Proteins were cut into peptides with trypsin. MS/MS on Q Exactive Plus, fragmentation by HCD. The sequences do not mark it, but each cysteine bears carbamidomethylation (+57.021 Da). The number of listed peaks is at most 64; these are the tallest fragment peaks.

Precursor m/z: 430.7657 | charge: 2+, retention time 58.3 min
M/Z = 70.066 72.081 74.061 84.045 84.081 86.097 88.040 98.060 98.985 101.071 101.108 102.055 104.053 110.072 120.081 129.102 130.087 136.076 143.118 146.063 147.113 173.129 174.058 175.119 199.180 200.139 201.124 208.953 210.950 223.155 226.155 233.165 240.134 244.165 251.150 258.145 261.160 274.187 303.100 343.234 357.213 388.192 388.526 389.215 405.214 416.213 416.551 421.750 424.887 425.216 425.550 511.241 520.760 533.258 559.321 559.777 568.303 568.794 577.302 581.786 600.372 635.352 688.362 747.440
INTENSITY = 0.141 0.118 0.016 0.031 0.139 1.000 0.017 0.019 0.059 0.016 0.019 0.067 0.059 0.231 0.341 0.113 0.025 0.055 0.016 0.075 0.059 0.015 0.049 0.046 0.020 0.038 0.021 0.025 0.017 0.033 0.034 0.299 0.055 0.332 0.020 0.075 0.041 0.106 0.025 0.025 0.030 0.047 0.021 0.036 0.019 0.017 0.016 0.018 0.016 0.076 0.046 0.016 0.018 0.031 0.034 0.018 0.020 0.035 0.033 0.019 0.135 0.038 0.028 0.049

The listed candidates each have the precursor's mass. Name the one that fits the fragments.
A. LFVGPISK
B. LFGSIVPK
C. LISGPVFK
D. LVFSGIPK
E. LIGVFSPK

LFGSIVPK, choice B.

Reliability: very strong, 99%
Marked peaks: y(1) 147.113, y(2) 244.165, y(3) 343.234, y(6) 600.372, y(7) 747.440, b(2) 261.160, b(4) 405.214, y(1)-H2O 129.102, y(1)-NH3 130.087, y(2)-H2O 226.155, a(2) 233.165, int(SI-CO) 173.129, int(SI) 201.124, int(GSI-H2O) 240.134, int(GSI) 258.145, int(GSIV) 357.213, immonium P 70.066, immonium V 72.081, immonium K-NH3 84.081, immonium L/I 86.097, immonium K 101.108, immonium F 120.081